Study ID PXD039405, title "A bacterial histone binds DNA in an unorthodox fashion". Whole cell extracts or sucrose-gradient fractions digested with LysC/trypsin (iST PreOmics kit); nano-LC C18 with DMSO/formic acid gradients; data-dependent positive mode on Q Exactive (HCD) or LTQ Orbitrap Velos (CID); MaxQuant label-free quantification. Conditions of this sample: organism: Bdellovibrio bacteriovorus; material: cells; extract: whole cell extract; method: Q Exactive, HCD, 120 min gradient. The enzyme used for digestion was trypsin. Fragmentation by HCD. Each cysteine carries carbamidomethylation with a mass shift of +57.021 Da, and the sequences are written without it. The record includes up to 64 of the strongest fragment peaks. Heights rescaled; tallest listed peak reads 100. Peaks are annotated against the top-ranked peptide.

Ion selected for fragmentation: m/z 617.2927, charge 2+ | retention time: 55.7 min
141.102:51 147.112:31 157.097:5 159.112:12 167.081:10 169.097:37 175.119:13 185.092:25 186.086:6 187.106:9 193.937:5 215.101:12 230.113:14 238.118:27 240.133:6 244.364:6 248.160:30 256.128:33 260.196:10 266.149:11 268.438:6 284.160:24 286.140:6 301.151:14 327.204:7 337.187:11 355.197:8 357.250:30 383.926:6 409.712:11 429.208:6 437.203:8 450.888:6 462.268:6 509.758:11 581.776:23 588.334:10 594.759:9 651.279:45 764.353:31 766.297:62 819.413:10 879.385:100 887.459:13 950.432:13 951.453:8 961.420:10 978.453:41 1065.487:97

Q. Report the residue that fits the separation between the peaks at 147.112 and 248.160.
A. The residue matching the gap of 101.048 is threonine (T), residue mass 101.048.

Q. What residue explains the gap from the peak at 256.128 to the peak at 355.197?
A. Observed 99.069, residue mass 99.068, matched to valine (V).

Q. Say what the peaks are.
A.
* 147.112 = y1 +K
* 248.160 = y2 +T
* 651.279 = y5 +CNE
* 766.297 = y6 +D
* 879.385 = y7 +L
* 978.453 = y8 +V
* 1065.487 = y9 +S
* 581.776 = y10²⁺ +P
* 169.097 = b2 +AP
* 256.128 = b3 +S
* 355.197 = b4 +V
* 961.420 = y8-NH3
* 238.118 = b3-H2O
* 337.187 = b4-H2O
* 141.102 = a2
* 327.204 = a4
* 157.097 = int PS-CO
* 159.112 = int SV-CO
* 167.081 = int PS-H2O
* 185.092 = int PS
* 187.106 = int SV
* 266.149 = int PSV-H2O
* 284.160 = int PSV

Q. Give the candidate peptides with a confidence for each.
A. APSVLDCNETK (firm, 99%)

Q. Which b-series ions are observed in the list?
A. b2, b3 and b4.

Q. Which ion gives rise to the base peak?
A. m/z 879.385 = y7; the last 7 residues (LDCNETK), charge 1+.

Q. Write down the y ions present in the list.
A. y1, y2, y5, y6, y7, y8, y9 and y10.

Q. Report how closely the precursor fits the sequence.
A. The error is +0.1 ppm relative to the theoretical m/z of 617.2926.